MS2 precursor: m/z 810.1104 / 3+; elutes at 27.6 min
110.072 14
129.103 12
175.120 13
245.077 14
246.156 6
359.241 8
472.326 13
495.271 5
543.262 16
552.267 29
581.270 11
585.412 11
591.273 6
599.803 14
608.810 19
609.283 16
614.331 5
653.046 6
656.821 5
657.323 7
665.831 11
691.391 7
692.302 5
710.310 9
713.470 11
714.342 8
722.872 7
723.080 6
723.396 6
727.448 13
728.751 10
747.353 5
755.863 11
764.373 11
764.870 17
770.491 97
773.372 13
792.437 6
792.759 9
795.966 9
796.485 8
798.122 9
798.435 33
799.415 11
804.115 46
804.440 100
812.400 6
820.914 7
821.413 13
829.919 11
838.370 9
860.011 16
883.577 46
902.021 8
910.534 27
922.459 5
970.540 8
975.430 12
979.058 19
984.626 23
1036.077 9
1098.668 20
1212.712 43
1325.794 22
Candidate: EDLNHTGAHKINNTIGQILLAR (near certain)
Chemical formula: C104H174N34O33
Precursor mass error: +4.6 ppm
Matched intensity: 76%
Observed mass: 2427.309 Da
Interpreted peaks: y1 +R = 175.120, y2 +A = 246.156, y3 +L = 359.241, y4 +L = 472.326, y5 +I = 585.412, y6 +Q = 713.470, y7 +G = 770.491, y8 +I = 883.577, y9 +T = 984.626, y10 +N = 1098.668, y11 +N = 1212.712, y12 +I = 1325.794, y13 2+ +K = 727.448, y16 2+ +GAH = 860.011, y17 2+ +T = 910.534, y18 2+ +H = 979.058, y19 2+ +N = 1036.077, y20 3+ +L = 728.751, b2 +ED = 245.077, b6 = 710.310, b8 +GA = 838.370, b9 +H = 975.430, b10 2+ +K = 552.267, b11 2+ +I = 608.810, b12 2+ +N = 665.831, b14 2+ +NT = 773.372, b15 2+ +I = 829.919, b17 2+ +GQ = 922.459, y17-NH3 2+ = 902.021, y18-NH3 2+ = 970.540, b6-H2O = 692.302, b10-H2O 2+ = 543.262, b11-H2O 2+ = 599.803, b12-H2O 2+ = 656.821, b12-NH3 2+ = 657.323, b13-NH3 2+ = 714.342, b14-H2O 2+ = 764.373, b14-NH3 2+ = 764.870, b15-H2O 2+ = 820.914, b15-NH3 2+ = 821.413, precursor-NH3 3+ = 804.440, Imm-H = 110.072

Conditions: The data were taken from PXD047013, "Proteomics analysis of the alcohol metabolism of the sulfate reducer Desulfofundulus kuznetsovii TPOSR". This one is from Desulfofundulus sp. TPOSR. Sample conditions: strain: TPOSR (DSM 110707); genome: GCF_011393055.1; material: cells; treatment: lactate (20 mM) as electron donor; time: mid-exponential phase. The protein sample was treated with trypsin for digestion. Measured on Orbitrap Exploris 480 (HCD).